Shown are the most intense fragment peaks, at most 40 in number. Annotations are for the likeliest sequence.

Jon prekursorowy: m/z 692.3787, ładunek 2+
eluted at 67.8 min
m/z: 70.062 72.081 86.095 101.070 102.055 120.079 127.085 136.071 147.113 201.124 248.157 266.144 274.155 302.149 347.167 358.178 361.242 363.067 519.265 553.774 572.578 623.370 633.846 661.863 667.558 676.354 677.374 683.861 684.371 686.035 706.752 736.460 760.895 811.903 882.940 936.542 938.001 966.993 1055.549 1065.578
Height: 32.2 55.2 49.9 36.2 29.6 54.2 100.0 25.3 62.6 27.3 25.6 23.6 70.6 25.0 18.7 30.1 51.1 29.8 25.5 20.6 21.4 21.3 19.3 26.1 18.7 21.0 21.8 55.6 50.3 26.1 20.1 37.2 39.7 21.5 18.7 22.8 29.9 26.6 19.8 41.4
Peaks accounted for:
  147.11 y1
  248.16 y2
  361.24 y3
  623.37 y5
  736.46 y6
  936.54 y8
  1065.58 y9
  519.27 b4
  302.15 b2-NH3
  683.86 p-NH3^2+
  72.08 imm(V)
  86.10 imm(L/I)
  102.06 imm(E)
  120.08 imm(F)
Top hit: K(+43.01)FEAEIYVLTK, probable
Calculated monoisotopic mass: 1382.7446 Da; Precursor error: -1.2 ppm; Intensity explained: 41%; Bond coverage: 8 of 10

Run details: Taxon: Morus alba. Conditions of this sample: material: suspension culture cells; extract: total protein, phenol extraction, tryptic digest. Enzymatic digestion was performed using trypsin. The instrument was 6550 iFunnel Q-TOF LC/MS, and the fragmentation method was CID.